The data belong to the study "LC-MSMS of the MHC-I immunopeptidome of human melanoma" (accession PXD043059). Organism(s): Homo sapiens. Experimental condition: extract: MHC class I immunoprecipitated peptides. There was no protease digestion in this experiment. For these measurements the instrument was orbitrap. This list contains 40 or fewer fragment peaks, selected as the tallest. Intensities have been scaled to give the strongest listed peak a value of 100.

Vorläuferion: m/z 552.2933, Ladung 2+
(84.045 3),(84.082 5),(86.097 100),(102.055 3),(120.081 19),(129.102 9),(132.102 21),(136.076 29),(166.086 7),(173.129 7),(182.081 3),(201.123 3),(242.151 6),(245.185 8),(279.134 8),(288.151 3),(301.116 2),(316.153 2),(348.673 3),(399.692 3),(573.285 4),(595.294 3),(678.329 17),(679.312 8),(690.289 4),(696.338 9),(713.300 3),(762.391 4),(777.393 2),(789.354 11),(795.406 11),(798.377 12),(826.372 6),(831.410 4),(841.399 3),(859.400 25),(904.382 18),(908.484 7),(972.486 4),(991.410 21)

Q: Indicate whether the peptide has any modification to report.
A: Yes. Mods: oxidation on M4.

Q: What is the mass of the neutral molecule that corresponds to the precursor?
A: The value is 1102.572 Da, the product of (m/z − 1.00728) and 2.

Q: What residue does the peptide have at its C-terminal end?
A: Leucine or isoleucine [L/I].

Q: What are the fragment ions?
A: 84.08: Imm-K-NH3, 86.10: Imm-L/I, 132.10: y1, 136.08: Imm-Y, 173.13: internal VT-CO, 201.12: internal VT, 245.19: y2, 348.67: b6²⁺, 595.29: b5, 678.33: b6-H2O, 679.31: b6-NH3, 696.34: b6, 795.41: b7-CH4SO, 831.41: a7, 841.40: b7-H2O, 859.40: b7, 908.48: b8-CH4SO, 972.49: b8

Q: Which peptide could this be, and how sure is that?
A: KYGM[Oxidation]VTYLL (99%)

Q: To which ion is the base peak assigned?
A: The peak at m/z 86.097 is the ion Imm-L/I, which here means the immonium ion of leucine or isoleucine.